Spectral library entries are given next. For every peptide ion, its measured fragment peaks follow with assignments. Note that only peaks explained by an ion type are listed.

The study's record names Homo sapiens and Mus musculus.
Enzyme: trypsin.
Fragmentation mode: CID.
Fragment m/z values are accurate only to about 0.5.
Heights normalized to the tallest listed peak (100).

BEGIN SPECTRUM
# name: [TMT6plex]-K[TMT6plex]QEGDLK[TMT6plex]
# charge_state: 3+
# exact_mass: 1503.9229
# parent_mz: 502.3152
# M/Z | Abundance | Ion
376.14 | 19 | y1
422.74 | 54 | b3^2
489.29 | 100 | y2
496.34 | 47 | p-H2O^3
508.79 | 94 | b5^2
565.24 | 15 | b6^2
661.37 | 27 | y4
790.24 | 8 | y5
1016.39 | 6 | b5
END SPECTRUM
Certainty: secure, 99%

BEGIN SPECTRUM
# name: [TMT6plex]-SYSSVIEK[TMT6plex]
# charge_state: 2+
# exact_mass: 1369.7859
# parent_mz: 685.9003
# M/Z | Abundance | Ion
317.11 | 27 | b1
376.15 | 63 | y1
480.26 | 19 | b2
505.23 | 37 | y2
567.18 | 20 | b3
618.29 | 45 | y3
677.10 | 100 | p-H2O^2
753.31 | 38 | b5
804.27 | 30 | y5
866.40 | 32 | b6
891.34 | 18 | y6
END SPECTRUM
Certainty: secure, 99%

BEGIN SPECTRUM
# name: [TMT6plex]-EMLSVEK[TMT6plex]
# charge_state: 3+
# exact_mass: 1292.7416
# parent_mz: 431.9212
# M/Z | Abundance | Ion
253.13 | 10 | y2^2
302.66 | 27 | y3^2
345.53 | 8 | b4^2
376.15 | 39 | y1
377.21 | 7 | y1 iso1
386.22 | 100 | b5-H2O^2
395.14 | 23 | b5^2
425.87 | 68 | p-H2O^3
450.72 | 3 | b6-H2O^2
459.81 | 66 | b6^2
487.18 | 4 | y2-H2O
490.13 | 5 | b2
505.19 | 85 | y2
506.19 | 19 | y2 iso1
603.27 | 15 | b3
672.23 | 14 | b4-H2O
673.24 | 5 | b4-H2O iso1
789.33 | 16 | b5
790.42 | 5 | b5 iso1
END SPECTRUM
Certainty: secure, 98%

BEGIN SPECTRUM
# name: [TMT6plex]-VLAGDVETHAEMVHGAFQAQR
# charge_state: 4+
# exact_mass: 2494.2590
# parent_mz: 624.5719
# M/Z | Abundance | Ion
502.33 | 9 | y4
528.32 | 45 | y14^3
573.57 | 40 | b14^3
592.92 | 55 | b15^3
604.49 | 100 | y16^3
611.99 | 13 | b10^2
649.16 | 13 | y5
650.22 | 7 | y5 iso1
672.80 | 27 | y12^2
685.31 | 65 | b5
686.39 | 22 | b5 iso1
720.33 | 13 | y6
741.68 | 56 | y13^2 or b12^2
777.15 | 38 | y7
784.25 | 11 | b6
791.83 | 79 | y14^2 or b13^2
856.34 | 10 | y15^2
913.34 | 9 | b7
914.37 | 17 | y8
END SPECTRUM
Certainty: secure, 99%

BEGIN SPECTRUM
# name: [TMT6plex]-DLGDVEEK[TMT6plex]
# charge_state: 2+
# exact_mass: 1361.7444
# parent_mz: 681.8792
# M/Z | Abundance | Ion
345.06 | 31 | b1
376.11 | 32 | y1
458.15 | 16 | b2
505.29 | 31 | y2
630.18 | 100 | b4
631.12 | 21 | b4 iso1
634.23 | 18 | y3
673.10 | 97 | p-H2O^2
729.37 | 19 | b5
733.36 | 93 | y4
734.42 | 16 | y4 iso1
858.34 | 26 | b6
905.42 | 30 | y6
1018.37 | 17 | y7
END SPECTRUM
Certainty: secure, 99%